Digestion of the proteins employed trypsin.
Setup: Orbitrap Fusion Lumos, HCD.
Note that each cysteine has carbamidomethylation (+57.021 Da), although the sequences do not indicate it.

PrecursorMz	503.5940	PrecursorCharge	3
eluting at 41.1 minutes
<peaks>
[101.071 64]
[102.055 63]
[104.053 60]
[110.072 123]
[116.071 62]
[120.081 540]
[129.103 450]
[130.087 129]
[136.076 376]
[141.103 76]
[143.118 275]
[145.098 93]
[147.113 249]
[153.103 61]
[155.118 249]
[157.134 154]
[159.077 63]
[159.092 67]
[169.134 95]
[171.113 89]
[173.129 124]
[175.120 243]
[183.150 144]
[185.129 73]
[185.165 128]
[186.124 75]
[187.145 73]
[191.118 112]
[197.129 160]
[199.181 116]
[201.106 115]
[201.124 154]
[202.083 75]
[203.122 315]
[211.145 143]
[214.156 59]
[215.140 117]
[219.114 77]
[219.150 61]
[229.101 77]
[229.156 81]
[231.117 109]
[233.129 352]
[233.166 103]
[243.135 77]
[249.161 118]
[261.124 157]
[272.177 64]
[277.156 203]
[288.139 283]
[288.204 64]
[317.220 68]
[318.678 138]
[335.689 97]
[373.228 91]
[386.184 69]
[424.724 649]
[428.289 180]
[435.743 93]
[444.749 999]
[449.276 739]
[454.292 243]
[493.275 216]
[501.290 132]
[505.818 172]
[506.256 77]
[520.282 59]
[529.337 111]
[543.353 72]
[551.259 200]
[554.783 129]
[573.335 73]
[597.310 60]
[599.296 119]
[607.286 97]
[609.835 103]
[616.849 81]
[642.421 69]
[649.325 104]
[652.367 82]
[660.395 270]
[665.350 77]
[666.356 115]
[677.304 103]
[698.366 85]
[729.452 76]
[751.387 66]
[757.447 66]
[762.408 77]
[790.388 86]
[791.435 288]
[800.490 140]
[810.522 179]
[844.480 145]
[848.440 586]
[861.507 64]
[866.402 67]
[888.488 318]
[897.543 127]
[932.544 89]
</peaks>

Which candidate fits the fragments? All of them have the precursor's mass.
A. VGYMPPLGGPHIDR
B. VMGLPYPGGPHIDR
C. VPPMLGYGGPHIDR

Which one? B, VMGLPYPGGPHIDR.

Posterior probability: 99%
Assignments:
y1 +R	175.120
y7	751.387
y8 +P	848.440
y8 2+	424.724
y9 2+ +Y	506.256
y10 2+ +P	554.783
b2 +VM	231.117
b3 +G	288.139
a2	203.122
immonium M	104.053
immonium H	110.072
immonium Y	136.076